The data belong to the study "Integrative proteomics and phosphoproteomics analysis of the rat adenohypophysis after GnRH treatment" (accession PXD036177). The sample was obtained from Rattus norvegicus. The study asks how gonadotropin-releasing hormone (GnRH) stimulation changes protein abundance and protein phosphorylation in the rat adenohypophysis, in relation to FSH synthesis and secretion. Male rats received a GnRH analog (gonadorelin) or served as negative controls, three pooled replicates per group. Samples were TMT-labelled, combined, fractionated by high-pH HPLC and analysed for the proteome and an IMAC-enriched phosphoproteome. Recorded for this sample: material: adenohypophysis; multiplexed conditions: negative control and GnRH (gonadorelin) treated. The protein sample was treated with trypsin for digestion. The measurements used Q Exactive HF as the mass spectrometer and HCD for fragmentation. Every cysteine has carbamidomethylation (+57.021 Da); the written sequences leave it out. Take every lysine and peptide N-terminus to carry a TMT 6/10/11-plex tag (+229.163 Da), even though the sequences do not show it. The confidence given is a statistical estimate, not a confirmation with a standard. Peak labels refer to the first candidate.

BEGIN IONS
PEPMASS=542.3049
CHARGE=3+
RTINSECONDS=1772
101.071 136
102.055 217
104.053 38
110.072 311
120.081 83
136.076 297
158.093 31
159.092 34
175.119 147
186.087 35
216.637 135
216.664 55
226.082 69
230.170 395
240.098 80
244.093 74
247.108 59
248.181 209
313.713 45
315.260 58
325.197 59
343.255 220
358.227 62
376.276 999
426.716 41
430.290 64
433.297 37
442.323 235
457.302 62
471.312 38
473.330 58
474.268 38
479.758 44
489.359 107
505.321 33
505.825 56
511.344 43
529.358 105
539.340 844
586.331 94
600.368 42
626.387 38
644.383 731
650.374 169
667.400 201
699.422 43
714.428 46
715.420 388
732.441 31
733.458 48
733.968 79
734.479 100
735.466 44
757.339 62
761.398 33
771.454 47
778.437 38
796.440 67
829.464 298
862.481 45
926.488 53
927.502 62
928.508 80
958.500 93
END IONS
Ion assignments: 376.276 y1 | 539.340 y2 | 667.400 y3 | 796.440 y4 | 343.255 b1 | 442.323 b2 | 529.358 b3 | 644.383 b4 | 715.420 b5 | 829.464 b6 | 958.500 b7 | 650.374 y3-NH3 | 778.437 y4-H2O | 511.344 b3-H2O | 315.260 a1 | 158.093 int AN-CO | 186.087 int AN | 226.082 int NE-H2O | 244.093 int NE | 101.071 Imm-Q | 102.055 Imm-E | 136.076 Imm-Y | 230.170 whole tag
Candidate: LVSDANEQYK
Confidence: 99%
Alternative assignments: nothing close
PTMs: only the fixed ones
Elemental formula: C66[13C]8H119N15[15N]2O23
Monoisotopic mass: 1623.8874 Da
Precursor mass error: +3.4 ppm
Bond coverage: 9 of 9
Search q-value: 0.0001
Source protein: Microtubule-actin cross-linking factor 1 (Macf1, D3ZHV2)
Organism: Rattus norvegicus
Neutral mass: 1623.893 Da
Residues whose order the peaks leave open: none